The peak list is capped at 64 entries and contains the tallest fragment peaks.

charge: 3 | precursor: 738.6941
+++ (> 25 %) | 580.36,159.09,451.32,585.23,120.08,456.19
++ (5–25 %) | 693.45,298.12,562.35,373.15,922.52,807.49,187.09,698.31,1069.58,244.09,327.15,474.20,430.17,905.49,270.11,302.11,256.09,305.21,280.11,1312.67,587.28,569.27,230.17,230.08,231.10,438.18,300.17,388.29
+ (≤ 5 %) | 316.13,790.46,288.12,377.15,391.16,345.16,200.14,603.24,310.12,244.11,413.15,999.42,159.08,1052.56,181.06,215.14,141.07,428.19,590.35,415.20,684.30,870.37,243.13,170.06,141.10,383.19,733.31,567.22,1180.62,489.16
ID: [Acetyl]-SWGTELWDQFDNLEK[TMTpro], very high
Modifications: acetylation on the N-terminus and a TMTpro tag on K15; Calculated mass: 2213.0602 Da; Share of listed intensity explained: 85%; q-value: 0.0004; From protein: Formin-binding protein 1 (Fnbp1, Q8R511); Protein positions: 2-16; Precursor neutral mass: 2213.060 Da; Residues whose order the peaks leave open: S1-W2, L6-W7, D8-Q9
Marked peaks: 120.08 -> imm. F, 141.07 -> internal GT-H2O, 159.08 -> internal GT, 159.09 -> imm. W, 215.14 -> internal EL-CO, 230.08 -> internal DN, 231.10 -> internal TE, 243.13 -> internal EL, 244.09 -> internal DQ, 244.11 -> internal WG, 270.11 -> internal GTE-H2O, 288.12 -> internal GTE, 298.12 -> b2-H2O, 300.17 -> internal LW, 302.11 -> internal WD, 305.21 -> tag ion, 316.13 -> b2, 345.16 -> a3, 373.15 -> b3, 377.15 -> internal FDN, 391.16 -> internal DQF, 415.20 -> internal LWD, 430.17 -> internal WDQ, 451.32 -> y1, 456.19 -> b4-H2O, 474.20 -> b4, 562.35 -> y2-H2O, 580.36 -> y2, 585.23 -> b5-H2O, 603.24 -> b5, 693.45 -> y3, 698.31 -> b6-H2O, 790.46 -> y4-NH3, 807.49 -> y4, 905.49 -> y5-NH3, 922.52 -> y5, 999.42 -> b8-H2O, 1052.56 -> y6-NH3, 1069.58 -> y6, 1180.62 -> y7-NH3, 1312.67 -> y8

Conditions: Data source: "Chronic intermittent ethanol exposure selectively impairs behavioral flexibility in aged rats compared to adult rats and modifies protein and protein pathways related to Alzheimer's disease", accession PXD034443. The sample under study is from Rattus norvegicus. Recorded for this sample: material: hippocampus; time: young adult (8 weeks old at start); tmt mix: ethanol gavage and water gavage rats; fraction: 18. Digestion protease: trypsin. Run on Q Exactive HF.